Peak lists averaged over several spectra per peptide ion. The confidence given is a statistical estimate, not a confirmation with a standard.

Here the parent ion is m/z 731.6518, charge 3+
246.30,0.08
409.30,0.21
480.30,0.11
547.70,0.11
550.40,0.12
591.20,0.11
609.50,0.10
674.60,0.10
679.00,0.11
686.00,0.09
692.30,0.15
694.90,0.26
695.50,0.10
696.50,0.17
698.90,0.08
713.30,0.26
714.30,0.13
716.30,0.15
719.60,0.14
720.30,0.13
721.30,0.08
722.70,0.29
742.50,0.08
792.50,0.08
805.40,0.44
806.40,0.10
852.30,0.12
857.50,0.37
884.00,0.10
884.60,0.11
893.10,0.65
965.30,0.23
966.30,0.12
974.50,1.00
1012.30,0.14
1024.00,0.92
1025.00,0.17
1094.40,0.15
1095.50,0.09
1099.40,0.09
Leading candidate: Q[Gln->pyro-Glu]AHLC[Carbamidomethyl]VLC[Carbamidomethyl]ESC[Carbamidomethyl]DQEAYVK [0.99]
Mods: cyclisation to pyroglutamate on Q1, carbamidomethylation on C5, carbamidomethylation on C8 and carbamidomethylation on C11
Chemical formula: C91H141N25O32S3
Theoretical neutral mass: 2191.9337 Da
Cleavages seen: 11 of 17
Assigned peaks: 246.30 is y2 | 409.30 is y3 | 480.30 is y4 | 547.70 is b9^2+ | 550.40 is y9^2+ | 591.20 is b10^2+ or y5-18 | 609.50 is y5 | 692.30 is b6 | 694.90 is y11^2+ or y17^3+ | 742.50 is y12-18^2+ | 805.40 is b7 | 806.40 is b7 13C | 852.30 is y7 | 857.50 is b14^2+ | 884.00 is b15-18^2+ | 893.10 is b15^2+ | 965.30 is b8 | 966.30 is b8 13C | 974.50 is b16^2+ | 1012.30 is y8 | 1024.00 is b17^2+ | 1094.40 is b9 | 1095.50 is b9 13C | 1099.40 is y9

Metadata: Species: Schizosaccharomyces pombe. Frag. method: CID. Fragment masses are of low resolution, good to about 0.5 m/z.